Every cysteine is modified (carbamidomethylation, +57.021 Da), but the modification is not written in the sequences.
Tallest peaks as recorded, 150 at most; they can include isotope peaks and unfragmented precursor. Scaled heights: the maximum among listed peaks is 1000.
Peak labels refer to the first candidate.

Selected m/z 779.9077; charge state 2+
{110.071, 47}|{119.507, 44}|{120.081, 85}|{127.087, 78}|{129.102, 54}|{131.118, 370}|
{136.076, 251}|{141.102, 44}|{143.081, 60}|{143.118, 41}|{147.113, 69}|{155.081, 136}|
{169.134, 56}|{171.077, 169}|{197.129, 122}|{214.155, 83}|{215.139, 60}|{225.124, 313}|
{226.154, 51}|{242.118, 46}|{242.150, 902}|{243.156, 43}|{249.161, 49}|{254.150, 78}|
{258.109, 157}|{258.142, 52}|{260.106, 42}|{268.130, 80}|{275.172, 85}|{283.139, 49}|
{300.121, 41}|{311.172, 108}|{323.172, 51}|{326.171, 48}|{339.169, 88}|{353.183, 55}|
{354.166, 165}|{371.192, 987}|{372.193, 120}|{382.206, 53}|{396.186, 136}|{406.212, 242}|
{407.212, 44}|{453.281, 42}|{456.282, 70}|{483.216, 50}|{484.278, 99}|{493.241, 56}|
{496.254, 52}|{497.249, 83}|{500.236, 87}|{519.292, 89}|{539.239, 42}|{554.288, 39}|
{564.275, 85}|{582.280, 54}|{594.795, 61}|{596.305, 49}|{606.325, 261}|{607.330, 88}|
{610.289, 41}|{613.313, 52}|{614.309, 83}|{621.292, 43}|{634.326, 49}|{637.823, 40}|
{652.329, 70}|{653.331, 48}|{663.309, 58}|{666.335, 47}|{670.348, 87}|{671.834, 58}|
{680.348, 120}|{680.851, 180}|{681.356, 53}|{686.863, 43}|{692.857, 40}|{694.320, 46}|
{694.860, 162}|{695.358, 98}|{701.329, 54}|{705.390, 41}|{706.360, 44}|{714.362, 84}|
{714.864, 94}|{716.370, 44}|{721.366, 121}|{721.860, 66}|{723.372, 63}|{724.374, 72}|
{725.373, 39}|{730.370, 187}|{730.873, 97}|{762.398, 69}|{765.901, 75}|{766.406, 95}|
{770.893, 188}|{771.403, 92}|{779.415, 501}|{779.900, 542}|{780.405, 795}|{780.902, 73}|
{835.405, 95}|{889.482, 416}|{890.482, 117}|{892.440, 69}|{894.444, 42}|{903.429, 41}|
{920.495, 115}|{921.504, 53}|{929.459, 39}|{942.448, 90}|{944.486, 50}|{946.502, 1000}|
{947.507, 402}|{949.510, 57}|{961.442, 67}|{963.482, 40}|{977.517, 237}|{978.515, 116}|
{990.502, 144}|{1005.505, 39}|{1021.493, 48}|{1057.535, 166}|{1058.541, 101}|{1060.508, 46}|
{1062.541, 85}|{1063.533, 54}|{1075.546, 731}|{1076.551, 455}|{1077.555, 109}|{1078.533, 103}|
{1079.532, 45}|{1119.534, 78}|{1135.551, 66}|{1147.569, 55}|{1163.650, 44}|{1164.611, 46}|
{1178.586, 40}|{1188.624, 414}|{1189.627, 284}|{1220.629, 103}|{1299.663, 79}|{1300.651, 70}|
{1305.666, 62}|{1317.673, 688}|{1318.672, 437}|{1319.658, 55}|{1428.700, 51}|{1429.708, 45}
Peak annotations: y9 (946.502), b3 (371.192), b2 (242.150), y10 (1075.546), y12 (1317.673), y10 isotope (1076.551), y12 isotope (1318.672), y8 (889.482), y11 (1188.624), y9 isotope (947.507), b2-NH3 (225.124), y11 isotope (1189.627), y5 (606.325), y3 (406.212), y10-H2O (1057.535), b3-NH3 (354.166), QE internal (258.109), GP internal (155.081), b3 isotope (372.193), y8 isotope (890.482), y10 2nd isotope (1077.555), y10-H2O isotope (1058.541), b4 (484.278), y13-H2O^2 isotope (714.864), y4 (519.292), y5 isotope (607.330), QEIE internal (500.236), y2 (275.172), y13-H2O^2 (714.362), a2 (214.155), y12-H2O (1299.663), GP-CO internal (127.087), b6-H2O (652.329), a4 (456.282), y1 (147.113), y13^2 (723.372), b3-H2O (353.183), y1-H2O (129.102), y2-NH3 (258.142), b5 (613.313), y13-NH3 (1428.700), b6-H2O isotope (653.331), y13-NH3 isotope (1429.708), y3 isotope (407.212), b2 isotope (243.156), MQ internal (260.106), y6 (705.390)
Top hit: LQEIEGPSVSIMQK
Certainty: 0.99
Modified residues: none
Calculated mass: 1557.8072 Da
Share of listed intensity explained: 52%
Backbone bonds with an ion: 12 of 13
Protein's organism: Rattus norvegicus
Neutral mass: 1557.801 Da
Residues whose order the peaks leave open: P7-S8

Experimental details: Sample source (organism): Rattus norvegicus. Sample details: material: decellularized polycaprolactone fiber reinforced biotube. The protease used was trypsin. Fragmentation: HCD; instrument: Orbitrap Fusion.